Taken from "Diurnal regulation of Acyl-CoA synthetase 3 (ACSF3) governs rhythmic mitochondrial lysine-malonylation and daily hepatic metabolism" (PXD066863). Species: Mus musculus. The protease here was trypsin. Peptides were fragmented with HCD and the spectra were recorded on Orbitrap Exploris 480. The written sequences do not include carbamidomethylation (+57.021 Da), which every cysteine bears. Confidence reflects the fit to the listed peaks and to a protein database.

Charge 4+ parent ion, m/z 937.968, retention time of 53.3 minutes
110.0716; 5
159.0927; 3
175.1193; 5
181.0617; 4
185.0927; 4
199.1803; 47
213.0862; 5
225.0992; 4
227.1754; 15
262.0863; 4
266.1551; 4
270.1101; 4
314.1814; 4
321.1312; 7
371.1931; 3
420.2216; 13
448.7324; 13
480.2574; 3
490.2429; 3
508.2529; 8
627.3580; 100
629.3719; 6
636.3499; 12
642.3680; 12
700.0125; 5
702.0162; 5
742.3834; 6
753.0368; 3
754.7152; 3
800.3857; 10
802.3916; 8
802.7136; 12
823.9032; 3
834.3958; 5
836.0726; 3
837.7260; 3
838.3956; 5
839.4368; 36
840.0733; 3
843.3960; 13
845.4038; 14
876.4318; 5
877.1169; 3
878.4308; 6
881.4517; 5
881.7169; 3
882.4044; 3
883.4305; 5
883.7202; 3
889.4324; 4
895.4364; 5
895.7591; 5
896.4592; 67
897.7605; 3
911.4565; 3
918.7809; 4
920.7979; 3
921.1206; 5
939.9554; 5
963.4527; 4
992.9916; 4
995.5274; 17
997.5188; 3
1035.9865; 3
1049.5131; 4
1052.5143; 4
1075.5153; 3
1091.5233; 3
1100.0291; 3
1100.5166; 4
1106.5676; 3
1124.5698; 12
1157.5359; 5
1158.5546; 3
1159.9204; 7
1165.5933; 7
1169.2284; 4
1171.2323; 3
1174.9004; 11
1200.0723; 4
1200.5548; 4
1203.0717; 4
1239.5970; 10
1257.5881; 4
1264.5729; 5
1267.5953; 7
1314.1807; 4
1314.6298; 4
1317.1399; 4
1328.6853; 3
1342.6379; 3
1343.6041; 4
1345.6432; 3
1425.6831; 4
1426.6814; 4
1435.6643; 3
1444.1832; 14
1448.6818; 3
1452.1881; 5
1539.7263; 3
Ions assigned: 175.1193 y1, 627.3580 y5, 314.1814 y5 2+, 742.3834 y6, 839.4368 y7, 420.2216 y7 2+, 896.4592 y8, 448.7324 y8 2+, 995.5274 y9, 1124.5698 y10, 1239.5970 y11, 1425.6831 y12, 1539.7263 y13, 1035.9865 y18 2+, 1100.0291 y19 2+, 1157.5359 y20 2+, 1257.5881 y22 2+, 1444.1832 y25 2+, 1174.9004 y31 3+, 227.1754 b2, 918.7809 b24 3+, 1106.5676 y10-H2O, 1435.6643 y25-NH3 2+, 199.1803 a2, 185.0927 int PS, 213.0862 int PD, 225.0992 int SH, 270.1101 int GPD, 371.1931 int PSVS, 508.2529 int PSVSH, 636.3499 int PSVSHK, 110.0716 Imm-H, 159.0927 Imm-W, 1426.6814 y12 iso1
Possible sequences: {"ILPSVSHKPFESIDQGHVTHNWDEVGPDPNQLR": "high"}
Modifications: none
Calculated monoisotopic mass: 3747.8394 Da
From protein: Homogentisate 1,2-dioxygenase (Hgd, O09173)
Organism: Mus musculus
Precursor neutral mass: 3747.843 Da
Order not fixed by the main ion series: P3-K8, P9-E11, S12-I13, G16-H20, P29-L32